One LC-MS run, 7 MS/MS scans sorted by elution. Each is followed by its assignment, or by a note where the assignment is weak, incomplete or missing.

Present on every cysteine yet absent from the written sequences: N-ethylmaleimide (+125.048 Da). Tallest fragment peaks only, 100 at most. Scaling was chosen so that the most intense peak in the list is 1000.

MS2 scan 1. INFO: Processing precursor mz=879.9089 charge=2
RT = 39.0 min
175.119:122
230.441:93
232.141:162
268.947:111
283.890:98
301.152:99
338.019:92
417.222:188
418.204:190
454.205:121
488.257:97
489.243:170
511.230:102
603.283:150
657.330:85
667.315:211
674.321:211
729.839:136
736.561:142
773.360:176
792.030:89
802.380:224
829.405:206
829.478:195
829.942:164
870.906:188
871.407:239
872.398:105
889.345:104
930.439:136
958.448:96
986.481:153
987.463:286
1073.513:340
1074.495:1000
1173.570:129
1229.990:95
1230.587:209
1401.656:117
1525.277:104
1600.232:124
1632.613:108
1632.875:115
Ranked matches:
- GGVSGGGGGVSGGAQAN[+0.9840]AGQGR, probability 0.50
- GGVSGGGGGVSGGAQANAGQ[+0.9840]GR, probability 0.45
Positional isomers that this scan does not fully resolve.
Peak identities (first sequence): y12 = 1074.495; y11 = 987.463; precursor-NH3(2+) = 871.407; y8 = 802.380; b10-H2O = 667.315; y7 = 674.321; y14 = 1230.587; precursor-H2O(2+) = 870.906; y4 = 417.222; y19(2+) = 773.360; y2 = 232.141; y6 = 603.283; y10 = 930.439; y18(2+) = 729.839; y13 = 1173.570; y1 = 175.119; b7-H2O = 454.205; y17 = 1401.656; b8-H2O = 511.230; b4 = 301.152; y5 = 488.257

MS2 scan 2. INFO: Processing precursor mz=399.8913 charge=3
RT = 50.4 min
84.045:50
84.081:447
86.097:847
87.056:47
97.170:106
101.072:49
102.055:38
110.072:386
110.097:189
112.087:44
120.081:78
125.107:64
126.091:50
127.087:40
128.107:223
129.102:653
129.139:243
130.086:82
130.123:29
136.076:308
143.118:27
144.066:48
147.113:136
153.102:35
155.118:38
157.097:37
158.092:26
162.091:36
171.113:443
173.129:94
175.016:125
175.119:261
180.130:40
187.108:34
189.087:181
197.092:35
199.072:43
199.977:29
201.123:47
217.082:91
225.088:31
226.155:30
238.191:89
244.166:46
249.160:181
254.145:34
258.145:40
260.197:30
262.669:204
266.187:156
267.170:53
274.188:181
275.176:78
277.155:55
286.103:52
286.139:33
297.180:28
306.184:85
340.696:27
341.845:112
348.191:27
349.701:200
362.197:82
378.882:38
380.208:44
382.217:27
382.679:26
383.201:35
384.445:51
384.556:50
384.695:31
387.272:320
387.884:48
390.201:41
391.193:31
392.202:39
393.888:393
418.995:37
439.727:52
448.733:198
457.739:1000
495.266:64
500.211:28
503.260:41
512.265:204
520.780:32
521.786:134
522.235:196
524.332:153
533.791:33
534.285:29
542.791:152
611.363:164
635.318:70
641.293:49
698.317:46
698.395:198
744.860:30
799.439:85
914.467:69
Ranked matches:
- [+42.0106]-LKDTSSHLVR, probability 0.80
- LK[+42.0106]DTSSHLVR, probability 0.10
Positional isomers that this scan does not fully resolve.
Peak identities (first sequence): y8(2+) = 457.739; imm(L/I) = 86.097; imm(K-NH3) = 84.081; precursor-H2O(3+) = 393.888; imm(H) = 110.072; y3 = 387.272; y1 = 175.119; a1 = 128.107; y4(2+) = 262.669; y6(2+) = 349.701; y6 = 698.395; y8-H2O(2+) = 448.733; int TS = 189.087; y2 = 274.188; y5 = 611.363; b2-H2O = 266.187; y4 = 524.332; y9(2+) = 521.786; int DT = 217.082; y7 = 799.439; y5(2+) = 306.184; y8 = 914.467; b2-NH3 = 267.170; imm(R-NH3) = 112.087; int DT-H2O = 199.072; y5-H2O(2+) = 297.180; y6-H2O(2+) = 340.696; y9(3+) = 348.191; y1-NH3 = 158.092

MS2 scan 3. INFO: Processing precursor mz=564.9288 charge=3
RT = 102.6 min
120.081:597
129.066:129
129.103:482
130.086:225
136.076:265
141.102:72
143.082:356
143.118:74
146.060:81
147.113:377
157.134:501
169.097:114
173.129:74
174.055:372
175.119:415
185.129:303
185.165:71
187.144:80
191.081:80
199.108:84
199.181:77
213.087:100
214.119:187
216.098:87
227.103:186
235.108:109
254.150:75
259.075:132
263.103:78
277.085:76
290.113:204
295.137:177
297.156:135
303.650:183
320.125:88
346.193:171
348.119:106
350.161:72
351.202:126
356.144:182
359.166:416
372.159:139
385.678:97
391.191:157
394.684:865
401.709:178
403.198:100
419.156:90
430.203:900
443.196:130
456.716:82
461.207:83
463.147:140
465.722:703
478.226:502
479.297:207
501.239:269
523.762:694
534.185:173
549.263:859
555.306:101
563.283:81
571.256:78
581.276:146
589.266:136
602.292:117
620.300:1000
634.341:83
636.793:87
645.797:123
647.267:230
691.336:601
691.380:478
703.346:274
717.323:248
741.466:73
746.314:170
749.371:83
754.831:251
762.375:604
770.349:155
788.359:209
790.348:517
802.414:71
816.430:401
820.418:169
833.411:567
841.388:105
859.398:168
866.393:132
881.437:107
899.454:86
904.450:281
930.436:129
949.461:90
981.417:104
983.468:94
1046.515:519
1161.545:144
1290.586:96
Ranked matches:
- IAW[+31.9898]EDPEEPDKGFK, probability 0.90
Bond coverage: 11 of 13
Peak identities: y9(2+) = 523.762; imm(F) = 120.081; y9 = 1046.515; y13(2+) = 790.348; a2 = 157.134; y1-H2O = 129.103; y6 = 691.380; y1 = 147.113; b2 = 185.129; y12(2+) = 754.831; b5 = 647.267; y1-NH3 = 130.086; y4 = 479.297; int PEE = 356.144; y7-H2O(2+) = 401.709; int AW[+31.9898]ED = 534.185; y6(2+) = 346.193; y12-NH3(2+) = 746.314; y7 = 820.418; y10(2+) = 581.276; y10 = 1161.545; int W[+31.9898]ED = 463.147; y3 = 351.202; y11(2+) = 645.797; b3 = 403.198; y11 = 1290.586; int AW[+31.9898]E = 419.156; y8 = 949.461; y11-H2O(2+) = 636.793; y7-H2O = 802.414

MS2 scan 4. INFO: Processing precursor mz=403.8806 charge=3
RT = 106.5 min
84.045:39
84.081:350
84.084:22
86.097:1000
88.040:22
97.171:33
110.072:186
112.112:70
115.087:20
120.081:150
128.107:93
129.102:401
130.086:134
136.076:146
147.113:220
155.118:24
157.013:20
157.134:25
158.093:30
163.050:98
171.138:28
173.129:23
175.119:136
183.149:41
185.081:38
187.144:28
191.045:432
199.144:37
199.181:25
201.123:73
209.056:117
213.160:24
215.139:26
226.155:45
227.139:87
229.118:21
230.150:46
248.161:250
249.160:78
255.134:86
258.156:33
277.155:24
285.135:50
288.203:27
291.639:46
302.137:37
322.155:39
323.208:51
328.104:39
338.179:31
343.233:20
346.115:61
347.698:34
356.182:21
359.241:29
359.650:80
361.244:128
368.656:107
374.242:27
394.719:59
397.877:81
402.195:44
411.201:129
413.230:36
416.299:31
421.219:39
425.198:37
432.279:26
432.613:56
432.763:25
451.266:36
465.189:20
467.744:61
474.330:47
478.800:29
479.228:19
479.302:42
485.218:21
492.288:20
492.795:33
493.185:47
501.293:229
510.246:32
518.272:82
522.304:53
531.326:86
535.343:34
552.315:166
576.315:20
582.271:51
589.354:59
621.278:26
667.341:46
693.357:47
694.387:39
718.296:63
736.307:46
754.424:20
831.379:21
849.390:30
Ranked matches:
- EGHFKDIITK plus a sodium ion in place of a proton (+21.982 Da), site not determined, probability 0.90
Peak identities: imm(L/I) = 86.097; b2-H2O = 191.045; y1-H2O = 129.102; imm(K-NH3) = 84.081; y2 = 248.161; y8(2+) = 501.293; y1 = 147.113; imm(H) = 110.072; imm(F) = 120.081; y1-NH3 = 130.086; y3 = 361.244; b2 = 209.056; b6(2+) = 368.656; precursor-H2O(3+) = 397.877; b6-H2O(2+) = 359.650; int DI-CO = 201.123; b6-H2O = 718.296; b3 = 346.115; y5 = 589.354; int HF = 285.135; y4 = 474.330; b4 = 493.185; y2-H2O = 230.150; b6 = 736.307; b3-H2O = 328.104; b7(2+) = 425.198; b5-H2O(2+) = 302.137; int HFK = 413.230; b7 = 849.390; int IT-CO = 187.144; b5 = 621.278; int IT = 215.139; y7(2+) = 432.763; imm(D) = 88.040; int DI = 229.118; b7-H2O = 831.379; y8-H2O(2+) = 492.288; y3-H2O = 343.233; a4 = 465.189

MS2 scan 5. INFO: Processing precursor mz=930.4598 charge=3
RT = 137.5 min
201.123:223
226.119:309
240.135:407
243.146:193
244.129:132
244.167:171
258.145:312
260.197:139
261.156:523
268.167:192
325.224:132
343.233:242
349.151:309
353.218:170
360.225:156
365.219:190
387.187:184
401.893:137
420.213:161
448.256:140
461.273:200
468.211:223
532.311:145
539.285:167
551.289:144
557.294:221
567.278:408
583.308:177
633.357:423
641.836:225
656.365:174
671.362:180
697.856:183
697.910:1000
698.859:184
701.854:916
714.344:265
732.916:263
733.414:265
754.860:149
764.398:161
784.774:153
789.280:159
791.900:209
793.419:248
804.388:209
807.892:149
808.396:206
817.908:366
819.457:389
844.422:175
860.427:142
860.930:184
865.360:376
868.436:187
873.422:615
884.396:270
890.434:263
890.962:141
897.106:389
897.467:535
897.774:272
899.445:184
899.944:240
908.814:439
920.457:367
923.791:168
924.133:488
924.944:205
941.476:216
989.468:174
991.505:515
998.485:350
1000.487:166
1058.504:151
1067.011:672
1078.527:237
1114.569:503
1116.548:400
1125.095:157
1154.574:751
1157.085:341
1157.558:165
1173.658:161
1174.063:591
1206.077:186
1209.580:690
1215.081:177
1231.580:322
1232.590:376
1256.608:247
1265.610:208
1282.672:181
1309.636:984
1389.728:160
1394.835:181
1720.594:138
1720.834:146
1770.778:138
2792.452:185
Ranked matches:
- VASIADVHFEHWNKYGDSVTATVNK selected as M+1, probability 0.99
Bond coverage: 21 of 24
Peak identities: y23(2+) = 1309.636; y11 = 1154.574; y21(2+) = 1209.580; y18(2+) = 1067.011; y23(3+) = 873.422; y20(2+) = 1174.063; y2 = 261.156; y10 = 991.505; precursor-H2O(3+) = 924.133; y6 = 633.357; b3-H2O = 240.135; y19(2+) = 1116.548; y8 = 819.457; y24(3+) = 897.106; b14(2+) = 817.908; y17(2+) = 998.485; b3 = 258.145; b15-H2O(2+) = 890.434; b8 = 793.419; b15(2+) iso1 = 899.944; y12(2+) = 641.836; int SI = 201.123; b6 = 557.294; y14(2+) = 791.900; y16(2+) = 924.944; y4 = 461.273; y2-H2O = 243.146; b22-H2O(2+) = 1206.077; b15(2+) = 899.445; int SIAD = 387.187; y15(2+) iso1 = 860.930; y13(2+) = 698.859; y12 = 1282.672; b22(2+) = 1215.081; y22(3+) = 844.422; b7 = 656.365; b4-H2O = 353.218; b6-H2O = 539.285; y3 = 360.225; y18-NH3(2+) = 1058.504; y5 = 532.311; y15(2+) = 860.427; y2-NH3 = 244.129

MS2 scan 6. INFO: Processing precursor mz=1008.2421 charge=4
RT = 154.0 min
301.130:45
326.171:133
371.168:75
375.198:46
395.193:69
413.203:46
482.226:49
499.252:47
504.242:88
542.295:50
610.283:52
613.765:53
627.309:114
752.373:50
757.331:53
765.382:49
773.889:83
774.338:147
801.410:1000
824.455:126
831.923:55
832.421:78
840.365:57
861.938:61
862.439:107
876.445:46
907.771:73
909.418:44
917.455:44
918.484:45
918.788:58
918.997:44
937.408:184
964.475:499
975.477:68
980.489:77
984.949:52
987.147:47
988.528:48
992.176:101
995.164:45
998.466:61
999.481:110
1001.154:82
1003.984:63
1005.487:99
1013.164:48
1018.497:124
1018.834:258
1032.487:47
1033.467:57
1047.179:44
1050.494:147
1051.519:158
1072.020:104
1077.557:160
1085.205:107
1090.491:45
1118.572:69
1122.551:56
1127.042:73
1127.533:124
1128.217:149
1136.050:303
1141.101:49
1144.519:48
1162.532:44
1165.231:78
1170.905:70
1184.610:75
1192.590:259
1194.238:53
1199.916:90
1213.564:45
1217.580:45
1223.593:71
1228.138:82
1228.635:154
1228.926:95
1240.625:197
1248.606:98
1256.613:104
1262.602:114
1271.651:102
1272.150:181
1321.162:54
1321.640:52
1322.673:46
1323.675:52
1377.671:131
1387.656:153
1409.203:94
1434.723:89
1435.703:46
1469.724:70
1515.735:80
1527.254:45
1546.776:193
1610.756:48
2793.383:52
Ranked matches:
- ELTSSQETVDALNQQIQEYQGLEHAHKEEQFKNR selected as M+2, probability 0.90
Bond coverage: 16 of 33
Peak identities: y18(2+) = 1136.050; y19(2+) = 1192.590; y25(3+) iso1 = 1018.834; y26(3+) = 1051.519; y28(3+) = 1128.217; b3-H2O = 326.171; y22(2+) = 1377.671; y25(3+) = 1018.497; y18-NH3(2+) = 1127.533; y32(3+) = 1262.602; y14(2+) iso1 = 862.439; y27(3+) = 1085.205; y17(2+) = 1072.020; y20(2+) = 1256.613; y31(3+) = 1228.926; y30(3+) = 1199.916; int NQQ = 371.168; y18-H2O(2+) = 1127.042; y29(3+) = 1170.905; y24(2+) = 1469.724; y33(4+) = 975.477; y14(2+) = 861.938; y22(3+) = 918.788; b7-H2O = 757.331; int QIQE = 499.252; b4-H2O = 413.203; y25(2+) = 1527.254; b10 = 1090.491; y15-NH3(2+) = 917.455

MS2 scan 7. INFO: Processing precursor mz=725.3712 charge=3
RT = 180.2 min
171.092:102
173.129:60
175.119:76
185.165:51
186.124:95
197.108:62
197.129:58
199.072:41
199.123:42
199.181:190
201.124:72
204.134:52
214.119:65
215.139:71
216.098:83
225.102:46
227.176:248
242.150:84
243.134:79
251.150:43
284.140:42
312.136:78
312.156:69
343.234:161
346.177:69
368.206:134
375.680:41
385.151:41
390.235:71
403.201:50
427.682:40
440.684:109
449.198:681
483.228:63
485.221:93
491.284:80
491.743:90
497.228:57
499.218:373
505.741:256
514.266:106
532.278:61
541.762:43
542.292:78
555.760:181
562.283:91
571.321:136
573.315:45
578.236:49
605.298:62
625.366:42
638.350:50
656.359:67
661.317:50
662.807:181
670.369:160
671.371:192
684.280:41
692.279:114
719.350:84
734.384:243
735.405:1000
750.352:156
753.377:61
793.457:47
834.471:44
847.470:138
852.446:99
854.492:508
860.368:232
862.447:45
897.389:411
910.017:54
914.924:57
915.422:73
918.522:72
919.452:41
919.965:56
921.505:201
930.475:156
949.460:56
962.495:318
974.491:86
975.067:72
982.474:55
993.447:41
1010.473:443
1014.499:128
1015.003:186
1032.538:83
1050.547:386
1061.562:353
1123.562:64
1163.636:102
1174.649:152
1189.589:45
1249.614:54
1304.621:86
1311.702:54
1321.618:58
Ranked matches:
- NVVHDANM[+15.9949]LIESVPFTSVGK selected as M+1, probability 0.99
Bond coverage: 12 of 19
Peak identities: y7 = 735.405; b8(2+) = 449.198; b9 = 1010.473; b8 = 897.389; y10 = 1050.547; b9(2+) = 505.741; y9 = 921.505; b7 = 750.352; y7(2+) = 368.206; b8-NH3(2+) = 440.684; y11 = 1163.636; a2 = 186.124; b10(2+) = 562.283; y10-H2O = 1032.538; y5 = 491.284; y4 = 390.235; int PFT = 346.177; b2 = 214.119; b10 = 1123.562; int PFTSV = 532.278; b12-H2O = 1321.618; b9-NH3(2+) = 497.228; a9 = 982.474; y2 = 204.134; y6 = 638.350; b12-H2O(2+) = 661.317; y11-H2O(2+) = 573.315; y8 = 834.471; b9-NH3 = 993.447; b7(2+) = 375.680

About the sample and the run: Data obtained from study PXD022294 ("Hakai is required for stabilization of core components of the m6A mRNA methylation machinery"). Organism: Drosophila melanogaster. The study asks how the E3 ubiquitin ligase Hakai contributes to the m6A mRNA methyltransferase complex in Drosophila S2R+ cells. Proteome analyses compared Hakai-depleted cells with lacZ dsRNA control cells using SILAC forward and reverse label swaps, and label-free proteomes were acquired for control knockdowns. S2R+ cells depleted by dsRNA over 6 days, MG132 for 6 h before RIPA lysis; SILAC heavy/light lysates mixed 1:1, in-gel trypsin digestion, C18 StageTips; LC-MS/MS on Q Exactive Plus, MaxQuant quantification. Recorded for this sample: strain: S2R+; material: cells; genotype: control knockdown (lacZ dsRNA). Enzyme: trypsin. Instrument: Q Exactive Plus; fragmentation: HCD.